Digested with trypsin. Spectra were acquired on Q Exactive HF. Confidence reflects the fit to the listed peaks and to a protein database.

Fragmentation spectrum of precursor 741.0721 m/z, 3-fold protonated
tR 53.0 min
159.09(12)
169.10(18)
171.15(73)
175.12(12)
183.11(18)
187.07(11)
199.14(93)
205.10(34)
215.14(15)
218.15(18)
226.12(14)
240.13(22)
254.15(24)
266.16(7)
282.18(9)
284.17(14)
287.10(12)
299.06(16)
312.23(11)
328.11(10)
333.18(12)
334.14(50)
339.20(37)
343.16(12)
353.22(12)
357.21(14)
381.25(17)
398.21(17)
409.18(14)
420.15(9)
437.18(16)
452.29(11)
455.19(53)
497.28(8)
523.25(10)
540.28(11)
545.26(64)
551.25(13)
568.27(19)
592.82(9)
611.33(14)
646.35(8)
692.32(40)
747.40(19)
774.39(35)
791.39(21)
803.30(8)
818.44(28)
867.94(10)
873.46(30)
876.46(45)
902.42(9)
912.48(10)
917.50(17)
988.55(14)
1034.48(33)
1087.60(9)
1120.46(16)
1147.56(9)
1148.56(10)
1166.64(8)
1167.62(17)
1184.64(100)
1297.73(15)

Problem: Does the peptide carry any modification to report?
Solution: No, none.

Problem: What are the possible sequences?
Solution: {"VVISAPAGNDLPTIVYNVNHK": "confident"}

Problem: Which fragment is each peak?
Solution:
a(2) 171.15
b(2) 199.14
internal-PAG 226.12
internal-APA 240.13
y(2)-H2O 266.16
y(2) 284.17
internal-GND 287.10
b(3) 312.23
internal-NDL 343.16
b(4)-H2O 381.25
y(3) 398.21
b(5)-H2O 452.29
internal-PAGND 455.19
y(4) 497.28
internal-PAGNDL 568.27
y(10)++ 592.82
y(5) 611.33
y(6) 774.39
y(16)-NH3++ 867.94
y(7) 873.46
y(16)++ 876.46
y(9) 1087.60
y(10)-H2O 1166.64
y(10)-NH3 1167.62
y(10) 1184.64
y(11) 1297.73